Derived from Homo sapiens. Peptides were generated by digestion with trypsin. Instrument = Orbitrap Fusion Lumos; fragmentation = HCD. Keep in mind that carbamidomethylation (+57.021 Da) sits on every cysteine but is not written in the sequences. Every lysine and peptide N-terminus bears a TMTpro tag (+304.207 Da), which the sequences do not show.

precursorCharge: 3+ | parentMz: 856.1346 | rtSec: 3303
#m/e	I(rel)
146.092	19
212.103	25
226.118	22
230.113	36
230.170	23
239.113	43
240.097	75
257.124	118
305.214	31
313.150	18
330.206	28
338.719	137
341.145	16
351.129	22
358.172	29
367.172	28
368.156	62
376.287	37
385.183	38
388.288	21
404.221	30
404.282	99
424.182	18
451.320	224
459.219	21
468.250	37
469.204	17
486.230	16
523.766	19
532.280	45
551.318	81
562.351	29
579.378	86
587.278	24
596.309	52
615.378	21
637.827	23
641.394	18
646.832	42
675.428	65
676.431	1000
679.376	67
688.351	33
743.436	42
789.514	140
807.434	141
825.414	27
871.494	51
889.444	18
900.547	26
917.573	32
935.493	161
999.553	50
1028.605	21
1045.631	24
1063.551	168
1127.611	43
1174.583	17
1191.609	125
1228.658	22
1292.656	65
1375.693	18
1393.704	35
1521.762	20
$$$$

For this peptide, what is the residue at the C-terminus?
Lysine, i.e. K.

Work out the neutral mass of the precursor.
The expression (m/z − 1.00728) × 3 evaluates to 2565.382 Da.

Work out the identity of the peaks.
* 451.320 = y_1 +K
* 579.378 = y_2 +Q
* 676.431 = y_3 +P
* 338.719 = y_3++
* 789.514 = y_4 +L
* 917.573 = y_5 +Q
* 1045.631 = y_6 +Q
* 404.282 = b_1 +V
* 551.318 = b_2 +M(ox)
* 679.376 = b_3 +Q
* 807.434 = b_4 +Q
* 935.493 = b_5 +Q
* 1063.551 = b_6 +Q
* 1191.609 = b_7 +Q
* 1292.656 = b_8 +T
* 1393.704 = b_9 +T
* 1521.762 = b_10 +Q
* 562.351 = y_2-NH3
* 330.206 = y_3-NH3++
* 900.547 = y_5-NH3
* 1028.605 = y_6-NH3
* 615.378 = b_3-CH4SO
* 743.436 = b_4-CH4SO
* 871.494 = b_5-CH4SO
* 999.553 = b_6-CH4SO
* 1127.611 = b_7-CH4SO
* 1174.583 = b_7-NH3
* 1228.658 = b_8-CH4SO
* 1375.693 = b_9-H2O
* 376.287 = a_1
* 212.103 = internal QT-H2O
* 226.118 = internal PQ
* 230.113 = internal QT
* 257.124 = internal QQ
* 358.172 = internal QQT
* 385.183 = internal QQQ
* 459.219 = internal QQTT
* 486.230 = internal QQQT
* 305.214 = cleaved tag

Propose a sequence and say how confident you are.
- VM(ox)QQQQQTTQQQLPQK, 99%

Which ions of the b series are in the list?
b1, b2, b3, b4, b5, b6, b7, b8, b9 and b10.